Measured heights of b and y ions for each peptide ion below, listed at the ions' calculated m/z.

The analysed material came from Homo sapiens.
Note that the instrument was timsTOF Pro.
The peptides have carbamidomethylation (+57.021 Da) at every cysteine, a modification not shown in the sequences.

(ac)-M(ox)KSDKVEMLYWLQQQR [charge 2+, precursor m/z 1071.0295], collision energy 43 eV
(303.178,90) = y2
(318.148,59) = b2
(648.302,38) = b5
(876.413,43) = b7
(1007.454,100) = b8
(1021.521,94) = y7
(1394.688,30) = y10

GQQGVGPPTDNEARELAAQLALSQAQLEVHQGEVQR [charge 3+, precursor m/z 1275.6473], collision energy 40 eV
(716.369,51) = y6
(721.363,49) = b8
(761.392,73) = y13 2+
(860.916,83) = b17 2+
(896.435,65) = b18 2+
(952.496,89) = y8
(953.511,100) = y17 2+
(1017.540,65) = y18 2+
(1053.059,42) = y19 2+
(1152.583,57) = b23 2+

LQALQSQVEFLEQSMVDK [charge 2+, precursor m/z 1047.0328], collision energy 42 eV
(313.187,57) = b3
(426.271,70) = b4
(492.249,76) = y4
(554.330,59) = b5
(579.281,99) = y5
(641.362,100) = b6
(707.339,68) = y6
(836.382,41) = y7
(868.489,50) = b8
(949.466,64) = y8
(1225.577,78) = y10

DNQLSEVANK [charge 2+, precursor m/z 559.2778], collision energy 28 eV
(261.156,51) = y2
(332.193,67) = y3
(358.136,91) = b3
(431.261,79) = y4
(471.220,100) = b4
(560.304,49) = y5
(647.336,72) = y6
(687.294,34) = b6
(760.420,60) = y7
(786.363,31) = b7
(888.479,31) = y8

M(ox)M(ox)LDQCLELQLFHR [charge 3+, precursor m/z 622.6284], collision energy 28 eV
(295.078,64) = b2
(312.178,48) = y2
(350.698,64) = y5 2+
(408.162,56) = b3
(459.246,97) = y3
(471.761,97) = y7 2+
(523.189,87) = b4
(528.303,75) = y8 2+
(572.330,75) = y4
(608.319,66) = y9 2+
(651.248,35) = b5
(672.348,57) = y10 2+
(700.389,66) = y5
(729.862,67) = y11 2+
(786.404,83) = y12 2+
(811.278,31) = b6
(813.473,93) = y6
(859.921,44) = y13 2+
(924.362,43) = b7
(942.516,41) = y7
(1053.405,76) = b8
(1055.600,100) = y8
(1215.630,58) = y9

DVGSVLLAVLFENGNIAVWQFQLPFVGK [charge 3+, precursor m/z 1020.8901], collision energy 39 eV
(303.203,46) = y3
(359.156,29) = b4
(458.225,35) = b5
(468.271,60) = y8 2+
(547.324,92) = y5
(571.309,26) = b6
(625.340,100) = y10 2+
(660.408,92) = y6
(674.874,41) = y11 2+
(684.393,72) = b7
(710.393,36) = y12 2+
(755.430,38) = b8
(788.466,41) = y7
(823.956,34) = y14 2+
(854.498,46) = b9
(935.535,36) = y8
(967.582,5) = b10
(1047.544,20) = y18 2+
(1063.594,31) = y9
(1104.086,21) = y19 2+
(1114.651,53) = b11
(1153.620,39) = y20 2+
(1249.673,20) = y10
(1302.223,25) = y23 2+
(1348.741,17) = y11
(1357.736,16) = b13
(1528.801,41) = b15

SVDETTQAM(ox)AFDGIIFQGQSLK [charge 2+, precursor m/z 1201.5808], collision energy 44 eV
(347.229,39) = y3
(431.177,63) = b4
(532.309,100) = y5
(660.367,56) = y6
(761.331,38) = b7
(807.436,26) = y7
(832.368,42) = b8
(920.520,57) = y8
(979.404,47) = b9
(1050.441,52) = b10
(1090.625,25) = y10
(1197.509,26) = b11
(1205.652,37) = y11
(1312.536,35) = b12
(1423.758,16) = y13
(1570.793,61) = y14

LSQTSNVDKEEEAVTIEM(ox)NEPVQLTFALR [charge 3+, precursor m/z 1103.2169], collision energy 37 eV
(288.203,19) = y2
(329.182,39) = b3
(359.240,38) = y3
(430.230,45) = b4
(506.309,95) = y4
(522.814,68) = y9 2+
(587.335,66) = y10 2+
(607.356,67) = y5
(616.294,45) = b11 2+
(644.356,79) = y11 2+
(680.815,62) = b12 2+
(716.334,91) = b13 2+
(720.440,72) = y6
(730.373,50) = b7
(765.868,78) = b14 2+
(816.392,79) = b15 2+
(838.937,66) = y14 2+
(845.400,63) = b8
(848.499,30) = y7
(872.934,64) = b16 2+
(889.461,78) = y15 2+
(937.455,52) = b17 2+
(1010.973,70) = b18 2+
(1039.035,39) = y18 2+
(1044.620,71) = y9
(1067.994,66) = b19 2+
(1102.537,82) = b10
(1103.557,100) = y19 2+
(1132.515,79) = b20 2+
(1173.663,41) = y10
(1230.576,37) = b22 2+
(1231.580,35) = b11
(1287.706,28) = y11
(1351.147,43) = b24 2+
(1360.623,29) = b12
(1434.741,14) = y12
(1475.205,41) = b26 2+
(1530.728,31) = b14

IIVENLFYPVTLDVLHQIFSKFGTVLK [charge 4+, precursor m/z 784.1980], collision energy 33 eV
(227.175,87) = b2
(455.286,45) = b4
(517.334,70) = y5
(569.329,33) = b5
(923.035,100) = y16 2+
(934.022,49) = b16 2+
(973.559,86) = y17 2+
(1071.620,67) = y19 2+

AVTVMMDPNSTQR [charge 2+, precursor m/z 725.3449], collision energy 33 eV
(272.160,41) = b3
(303.178,38) = y2
(371.229,100) = b4
(404.225,43) = y3
(491.257,56) = y4
(502.269,44) = b5
(633.310,72) = b6
(702.353,96) = y6
(748.337,37) = b7
(817.380,51) = y7
(948.420,54) = y8
(1079.461,7) = y9
(1178.529,22) = y10
(1279.577,11) = y11